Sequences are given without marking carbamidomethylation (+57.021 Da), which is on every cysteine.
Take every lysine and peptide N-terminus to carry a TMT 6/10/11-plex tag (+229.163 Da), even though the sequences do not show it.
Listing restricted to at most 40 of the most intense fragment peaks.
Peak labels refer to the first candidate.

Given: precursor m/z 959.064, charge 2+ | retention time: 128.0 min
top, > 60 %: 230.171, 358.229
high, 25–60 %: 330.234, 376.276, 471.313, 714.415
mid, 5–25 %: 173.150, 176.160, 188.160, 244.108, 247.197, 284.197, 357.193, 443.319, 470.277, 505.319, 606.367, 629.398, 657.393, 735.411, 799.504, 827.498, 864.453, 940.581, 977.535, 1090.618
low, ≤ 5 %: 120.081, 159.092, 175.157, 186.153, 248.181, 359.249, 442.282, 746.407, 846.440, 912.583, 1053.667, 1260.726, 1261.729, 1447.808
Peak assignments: 376.28 y(1) +K, 505.32 y(2) +E, 606.37 y(3) +T, 735.41 y(4) +E, 864.45 y(5) +E, 977.54 y(6) +I, 1090.62 y(7) +L, 1260.73 y(9) +GL, 358.23 b(1) +Q, 471.31 b(2) +L, 657.39 b(3) +W, 714.42 b(4) +G, 827.50 b(5) +L, 940.58 b(6) +L, 1053.67 b(7) +I, 359.25 y(1)-NH3, 846.44 y(5)-H2O, 330.23 a(1), 443.32 a(2), 629.40 a(3), 799.50 a(5), 912.58 a(6), 244.11 WG internal, 284.20 GLL internal, 357.19 LWG internal, 470.28 LWGL internal, 159.09 imm(W), 230.17 whole tag, 1261.73 y(9) 13C
Sequence: QLWGLLIEETEK (prob. 0.99)
PTMs: only the fixed ones; Matched intensity: 90%; Bond coverage: 11 of 11; From protein: Spectrin beta chain, non-erythrocytic 1 (Sptbn1, Q62261); Residues whose order the peaks leave open: none

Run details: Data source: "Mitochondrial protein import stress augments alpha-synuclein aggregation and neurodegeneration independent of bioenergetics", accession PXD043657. Sample source (organism): Mus musculus. Recorded for this sample: material: spinal cord, Triton X-100 insoluble fraction; extract: 0.5% Triton X-100 insoluble fraction. Enzymatic digestion was performed using trypsin. Measurements were performed with Orbitrap Fusion Lumos as the instrument.